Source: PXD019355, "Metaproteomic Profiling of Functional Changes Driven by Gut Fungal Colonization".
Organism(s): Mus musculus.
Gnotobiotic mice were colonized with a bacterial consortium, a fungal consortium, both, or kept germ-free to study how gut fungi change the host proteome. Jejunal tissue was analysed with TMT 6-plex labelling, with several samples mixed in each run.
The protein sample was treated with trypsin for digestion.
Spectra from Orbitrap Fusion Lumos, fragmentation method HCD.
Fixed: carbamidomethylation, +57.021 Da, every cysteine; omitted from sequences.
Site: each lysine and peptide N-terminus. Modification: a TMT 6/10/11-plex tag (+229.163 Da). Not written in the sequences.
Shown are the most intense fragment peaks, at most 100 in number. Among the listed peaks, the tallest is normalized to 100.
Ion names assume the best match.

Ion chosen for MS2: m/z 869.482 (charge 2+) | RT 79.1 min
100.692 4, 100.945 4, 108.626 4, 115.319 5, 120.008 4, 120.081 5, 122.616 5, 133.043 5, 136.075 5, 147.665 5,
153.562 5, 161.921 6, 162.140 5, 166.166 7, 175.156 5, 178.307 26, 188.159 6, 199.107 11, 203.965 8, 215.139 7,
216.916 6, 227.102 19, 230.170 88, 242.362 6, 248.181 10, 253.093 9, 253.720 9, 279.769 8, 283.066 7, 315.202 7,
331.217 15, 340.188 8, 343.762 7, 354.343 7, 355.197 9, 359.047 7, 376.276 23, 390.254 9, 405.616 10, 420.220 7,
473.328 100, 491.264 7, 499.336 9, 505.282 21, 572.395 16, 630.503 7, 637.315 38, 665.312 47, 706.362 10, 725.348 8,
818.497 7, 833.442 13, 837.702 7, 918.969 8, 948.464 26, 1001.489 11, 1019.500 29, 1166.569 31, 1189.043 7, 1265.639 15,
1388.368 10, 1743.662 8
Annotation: 473.33 [y(2)], 230.17 [tag ion], 665.31 [b(4)], 637.32 [a(4)], 1166.57 [b(9)], 1019.50 [b(8)], 948.46 [b(7)], 376.28 [y(1)], 505.28 [b(3)], 572.40 [y(3)], 1265.64 [b(10)], 331.22 [b(1)], 1001.49 [b(8)-H2O], 390.25 [a(2)], 355.20 [internal PVSA], 133.04 [Imm-C(cam)], 120.08 [Imm-F]
Rank 1: TSSCPVSAFVPK
Confidence: near certain
Modifications: only the fixed ones; Elemental formula: C72[13C]8H130N16[15N]2O22S; Intensity explained: 58%; Bond coverage: 8 of 11; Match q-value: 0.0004; From protein: Oxaloacetate tautomerase FAHD1, mitochondrial (Fahd1, Q8R0F8); Peptide ends: one end was not made by the enzyme; Order not fixed by the main ion series: P5-S7